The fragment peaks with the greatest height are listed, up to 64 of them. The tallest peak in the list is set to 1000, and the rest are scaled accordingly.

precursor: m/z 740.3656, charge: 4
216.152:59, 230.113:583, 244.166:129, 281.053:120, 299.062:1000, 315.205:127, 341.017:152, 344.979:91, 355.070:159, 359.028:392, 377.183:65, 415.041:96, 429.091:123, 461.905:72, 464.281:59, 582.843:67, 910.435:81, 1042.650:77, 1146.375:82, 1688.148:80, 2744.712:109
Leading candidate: TQFYGALDHRPVHEVEQEKTYDAPK
Estimated confidence: 60%
Precursor neutral mass: 2957.433 Da
Labelled peaks:
216.152:59 <none>, 230.113:583 <b2>, 244.166:129 <y2>, 281.053:120 <none>, 299.062:1000 <none>, 315.205:127 <y3>, 341.017:152 <none>, 344.979:91 <none>, 355.070:159 <none>, 359.028:392 <none>, 377.183:65 <b3>, 415.041:96 <none>, 429.091:123 <none>, 461.905:72 <none>, 464.281:59 <none>, 582.843:67 <none>, 910.435:81 <none>, 1042.650:77 <none>, 1146.375:82 <none>, 1688.148:80 <none>, 2744.712:109 <none>

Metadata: The sample derives from Nitrososphaera viennensis EN76. Recorded for this sample: strain: EN76; material: cells; treatment: copper limitation (TETA chelator); time: 13 days; extract: TRIzol protein extract. Enzyme used for proteolysis: trypsin. Acquisition was done on Q Exactive Plus. These are deconvoluted peaks, so an ion of higher charge, the precursor included, can appear at its 1+ m/z.